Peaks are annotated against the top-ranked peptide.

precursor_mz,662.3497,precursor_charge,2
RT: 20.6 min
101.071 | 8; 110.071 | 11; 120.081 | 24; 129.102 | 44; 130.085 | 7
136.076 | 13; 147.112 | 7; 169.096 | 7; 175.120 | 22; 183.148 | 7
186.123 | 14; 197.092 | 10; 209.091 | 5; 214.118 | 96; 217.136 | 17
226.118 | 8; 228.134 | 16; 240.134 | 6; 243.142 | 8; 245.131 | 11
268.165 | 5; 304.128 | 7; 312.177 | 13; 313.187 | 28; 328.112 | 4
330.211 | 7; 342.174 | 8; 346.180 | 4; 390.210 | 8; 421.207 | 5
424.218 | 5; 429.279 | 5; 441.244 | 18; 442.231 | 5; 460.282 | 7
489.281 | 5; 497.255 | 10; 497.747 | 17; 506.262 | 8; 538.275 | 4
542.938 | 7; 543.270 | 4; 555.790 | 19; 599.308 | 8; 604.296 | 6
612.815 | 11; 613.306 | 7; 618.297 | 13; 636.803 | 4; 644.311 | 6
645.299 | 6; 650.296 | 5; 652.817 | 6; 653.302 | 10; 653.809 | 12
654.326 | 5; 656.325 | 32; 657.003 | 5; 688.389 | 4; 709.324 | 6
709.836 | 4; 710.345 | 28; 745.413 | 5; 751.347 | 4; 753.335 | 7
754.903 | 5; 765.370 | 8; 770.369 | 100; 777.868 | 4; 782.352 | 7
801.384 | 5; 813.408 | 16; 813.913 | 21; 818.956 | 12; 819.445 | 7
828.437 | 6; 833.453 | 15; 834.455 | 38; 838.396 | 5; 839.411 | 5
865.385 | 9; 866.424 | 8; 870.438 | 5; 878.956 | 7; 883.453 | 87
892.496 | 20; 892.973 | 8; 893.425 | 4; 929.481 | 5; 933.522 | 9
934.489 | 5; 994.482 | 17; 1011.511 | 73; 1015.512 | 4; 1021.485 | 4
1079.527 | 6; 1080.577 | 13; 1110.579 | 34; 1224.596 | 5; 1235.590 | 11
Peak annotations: 175.12 (y1 +R) | 312.18 (y2 +H) | 599.31 (y4 +TW) | 656.33 (y5 +G) | 770.37 (y6 +N) | 883.45 (y7 +I) | 442.23 (y7²⁺) | 1011.51 (y8 +Q) | 506.26 (y8²⁺) | 1110.58 (y9 +V) | 555.79 (y9²⁺) | 612.82 (y10²⁺ +N) | 214.12 (b2 +VN) | 313.19 (b3 +V) | 441.24 (b4 +Q) | 753.34 (y6-NH3) | 866.42 (y7-NH3) | 994.48 (y8-NH3) | 497.26 (y8-H2O²⁺) | 497.75 (y8-NH3²⁺) | 604.30 (y10-NH3²⁺) | 197.09 (b2-NH3) | 424.22 (b4-NH3) | 186.12 (a2) | 228.13 (VQ internal) | 342.17 (NVQ internal) | 101.07 (Imm-Q) | 110.07 (Imm-H)
Proposed peptides:
- VNVQINGTWHR - firm
Formula: C58H90N20O16
Calculated mass: 1322.6844 Da
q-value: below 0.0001
Measured neutral mass: 1322.685 Da

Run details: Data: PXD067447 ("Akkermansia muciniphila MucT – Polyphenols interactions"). In terms of species, the sample is from Akkermansia muciniphila ATCC BAA-835. The sample: strain: MucT (ATCC BAA-835); material: cells; medium: basal medium; treatment: vehicle control; time: 12 h. Proteins were proteolysed with trypsin. The instrument was Orbitrap Exploris 480, and the fragmentation method was HCD.